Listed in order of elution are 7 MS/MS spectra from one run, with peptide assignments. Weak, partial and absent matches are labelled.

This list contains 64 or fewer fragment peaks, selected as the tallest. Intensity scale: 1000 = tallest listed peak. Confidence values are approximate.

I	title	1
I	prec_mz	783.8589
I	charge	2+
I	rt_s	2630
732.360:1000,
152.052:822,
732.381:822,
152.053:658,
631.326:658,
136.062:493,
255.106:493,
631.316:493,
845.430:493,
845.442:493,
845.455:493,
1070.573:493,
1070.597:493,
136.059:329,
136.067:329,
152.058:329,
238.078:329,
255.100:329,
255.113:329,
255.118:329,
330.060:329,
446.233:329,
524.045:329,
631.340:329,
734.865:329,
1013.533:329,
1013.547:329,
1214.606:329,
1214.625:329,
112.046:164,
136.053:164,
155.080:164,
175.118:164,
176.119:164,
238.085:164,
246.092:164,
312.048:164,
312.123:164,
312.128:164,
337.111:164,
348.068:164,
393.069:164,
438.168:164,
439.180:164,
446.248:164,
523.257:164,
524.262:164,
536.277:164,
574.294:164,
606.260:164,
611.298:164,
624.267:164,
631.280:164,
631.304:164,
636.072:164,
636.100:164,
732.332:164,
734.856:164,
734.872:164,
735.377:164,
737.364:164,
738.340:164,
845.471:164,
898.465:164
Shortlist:
#1 NAS(ph)GSGPALTGQAAER	0.90
#2 NASGS(ph)GPALTGQAAER	0.05
Too few site-determining ions to place the modification firmly.
Precursor error: +12.6 ppm
Measured neutral mass: 1565.703 Da
Annotation under the best match: 175.118 = y1, 446.233 = y4, 574.294 = y5, 631.316 = y6, 732.360 = y7, 845.442 = y8, 1013.533 = y10, 1214.606 = y13, 898.465 = y9-18, 255.106 = b3-98, 312.128 = b4-98, 624.267 = b8-98, 737.364 = b9-98, 734.865 = precursor-98(2+)

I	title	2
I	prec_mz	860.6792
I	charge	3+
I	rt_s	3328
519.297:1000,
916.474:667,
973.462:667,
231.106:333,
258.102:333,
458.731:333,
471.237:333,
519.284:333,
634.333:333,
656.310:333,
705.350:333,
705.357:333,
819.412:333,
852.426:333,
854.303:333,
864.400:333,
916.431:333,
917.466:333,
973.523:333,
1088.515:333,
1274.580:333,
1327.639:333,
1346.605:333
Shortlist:
#1 M(ox)SS(ph)PGGGTT(ph)PSVADADGPGGADGSSLR	0.30
#2 M(ox)SS(ph)PGGGTTPS(ph)VADADGPGGADGSSLR	0.10
#3 M(ox)S(ph)S(ph)PGGGTTPSVADADGPGGADGSSLR	0.10
#4 M(ox)S(ph)SPGGGTT(ph)PSVADADGPGGADGSSLR	0.10
Too few site-determining ions to place the modification firmly.
Measured neutral mass: 2579.016 Da
Annotation under the best match: 519.284 = y5, 705.350 = y7, 819.412 = y9, 916.431 = y10, 458.731 = y10(2+), 973.462 = y11, 1088.515 = y12, 1274.580 = y14

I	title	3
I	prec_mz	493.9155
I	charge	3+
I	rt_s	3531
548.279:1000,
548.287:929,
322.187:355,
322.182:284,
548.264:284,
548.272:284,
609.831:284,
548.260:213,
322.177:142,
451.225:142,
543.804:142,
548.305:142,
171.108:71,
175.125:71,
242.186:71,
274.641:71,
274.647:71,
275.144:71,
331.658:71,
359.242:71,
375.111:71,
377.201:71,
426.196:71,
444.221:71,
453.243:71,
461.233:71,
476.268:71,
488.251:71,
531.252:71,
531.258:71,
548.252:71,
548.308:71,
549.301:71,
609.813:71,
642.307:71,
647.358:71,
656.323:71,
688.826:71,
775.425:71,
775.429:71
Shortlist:
#1 NM(ox)NESLKVPEFR	0.90
Precursor error: +4.0 ppm
Measured neutral mass: 1478.725 Da
Annotation: 322.187 = y2, 451.225 = y3, 548.279 = y4, 274.647 = y4(2+), 647.358 = y5, 609.831 = y10(2+), 531.258 = y4-17, 543.804 = y9-18(2+)

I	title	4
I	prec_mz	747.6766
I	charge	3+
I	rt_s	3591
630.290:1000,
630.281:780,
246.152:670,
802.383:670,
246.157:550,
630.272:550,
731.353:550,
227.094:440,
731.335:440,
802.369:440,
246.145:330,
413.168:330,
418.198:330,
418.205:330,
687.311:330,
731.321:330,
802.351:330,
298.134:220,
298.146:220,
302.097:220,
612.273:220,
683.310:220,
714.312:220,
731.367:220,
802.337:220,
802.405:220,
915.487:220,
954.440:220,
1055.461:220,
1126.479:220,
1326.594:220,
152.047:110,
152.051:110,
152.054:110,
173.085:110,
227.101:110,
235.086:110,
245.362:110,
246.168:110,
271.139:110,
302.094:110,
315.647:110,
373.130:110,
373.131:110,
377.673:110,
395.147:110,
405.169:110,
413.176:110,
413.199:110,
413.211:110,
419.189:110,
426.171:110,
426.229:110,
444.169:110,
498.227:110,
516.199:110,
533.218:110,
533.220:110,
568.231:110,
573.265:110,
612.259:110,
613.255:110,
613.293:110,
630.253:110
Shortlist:
#1 AEPEADGAAAAADDALATPDGDAR	0.90
Precursor error: +11.2 ppm
Measured neutral mass: 2240.008 Da
Annotation: 246.157 = y2, 418.205 = y4, 630.281 = y6, 315.647 = y6(2+), 731.335 = y7, 802.369 = y8, 498.227 = b5, 613.255 = b6, 516.199 = y5-17, 612.273 = y6-18, 714.312 = y7-17, 271.139 = int. GAAA, 302.097 = int. ADD, 413.168 = int. PEAD

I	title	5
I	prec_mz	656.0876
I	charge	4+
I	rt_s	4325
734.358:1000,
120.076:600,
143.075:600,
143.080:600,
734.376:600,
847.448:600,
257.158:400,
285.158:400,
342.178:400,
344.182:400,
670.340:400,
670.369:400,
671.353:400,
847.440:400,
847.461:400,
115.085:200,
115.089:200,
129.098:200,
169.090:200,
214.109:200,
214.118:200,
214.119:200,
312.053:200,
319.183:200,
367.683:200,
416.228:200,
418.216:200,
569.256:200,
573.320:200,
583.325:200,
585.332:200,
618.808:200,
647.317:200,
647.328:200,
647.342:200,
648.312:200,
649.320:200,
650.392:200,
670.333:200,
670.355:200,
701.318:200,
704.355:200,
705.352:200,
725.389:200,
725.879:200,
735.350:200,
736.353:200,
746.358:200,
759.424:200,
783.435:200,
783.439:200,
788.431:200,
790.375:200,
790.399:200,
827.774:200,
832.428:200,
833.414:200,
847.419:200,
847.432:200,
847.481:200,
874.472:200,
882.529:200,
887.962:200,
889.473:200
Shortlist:
#1 AAAAGFEKGIDRFDEPVLSM(ox)RPLD	0.90
Precursor error: +9.8 ppm
Measured neutral mass: 2620.321 Da
Annotation: 344.182 = y3, 647.317 = y5, 734.358 = y6, 367.683 = y6(2+), 847.432 = y7, 143.080 = b2, 214.119 = b3, 285.158 = b4, 342.178 = b5, 583.325 = y5-64, 670.355 = y6-64, 783.439 = y7-64, 115.085 = a2

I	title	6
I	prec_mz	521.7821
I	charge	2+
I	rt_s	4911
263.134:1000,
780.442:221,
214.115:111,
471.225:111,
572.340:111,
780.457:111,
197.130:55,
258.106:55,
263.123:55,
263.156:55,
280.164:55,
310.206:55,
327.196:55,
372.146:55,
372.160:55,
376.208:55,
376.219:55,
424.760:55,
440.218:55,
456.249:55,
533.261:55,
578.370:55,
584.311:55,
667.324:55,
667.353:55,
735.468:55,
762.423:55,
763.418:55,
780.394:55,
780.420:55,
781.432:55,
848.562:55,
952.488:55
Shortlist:
#1 VYLPPSGPGR	0.60
Measured neutral mass: 1041.550 Da
Annotation: 667.353 = y7, 780.442 = y8, 263.134 = b2, 376.219 = b3, 762.423 = y8-18, 763.418 = y8-17

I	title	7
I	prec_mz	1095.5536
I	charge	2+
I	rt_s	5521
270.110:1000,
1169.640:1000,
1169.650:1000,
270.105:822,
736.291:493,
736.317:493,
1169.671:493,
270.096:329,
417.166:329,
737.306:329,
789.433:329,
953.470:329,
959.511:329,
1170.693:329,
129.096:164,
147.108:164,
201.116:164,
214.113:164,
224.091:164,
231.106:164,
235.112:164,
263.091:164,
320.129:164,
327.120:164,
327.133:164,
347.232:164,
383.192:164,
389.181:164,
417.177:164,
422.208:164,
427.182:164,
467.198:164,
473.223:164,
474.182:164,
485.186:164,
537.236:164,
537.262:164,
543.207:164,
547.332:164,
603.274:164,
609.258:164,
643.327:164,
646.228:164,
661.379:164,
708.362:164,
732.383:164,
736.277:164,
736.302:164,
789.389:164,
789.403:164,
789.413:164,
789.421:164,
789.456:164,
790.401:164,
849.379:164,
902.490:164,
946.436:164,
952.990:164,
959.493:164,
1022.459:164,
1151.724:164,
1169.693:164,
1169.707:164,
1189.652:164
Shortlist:
#1 GDLPGDFGFDPLGLGANAESLK	0.90
Precursor error: +13.0 ppm
Measured neutral mass: 2189.093 Da
Annotation: 347.232 = y3, 732.383 = y7, 789.413 = y8, 902.490 = y9, 959.511 = y10, 1169.650 = y12, 952.990 = y19(2+), 383.192 = b4, 422.208 = b5-18, 537.236 = b6-18

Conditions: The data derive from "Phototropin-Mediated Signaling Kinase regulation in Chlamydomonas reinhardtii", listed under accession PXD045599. Organism of origin: Chlamydomonas reinhardtii. Phosphoproteomics of Chlamydomonas reinhardtii wild type and phototropin mutant cells to find kinases in the phototropin signaling pathway. Cells were dark acclimated and then exposed to blue light. Peptides were produced with trypsin as the protease. Note that the instrument was TripleTOF 5600.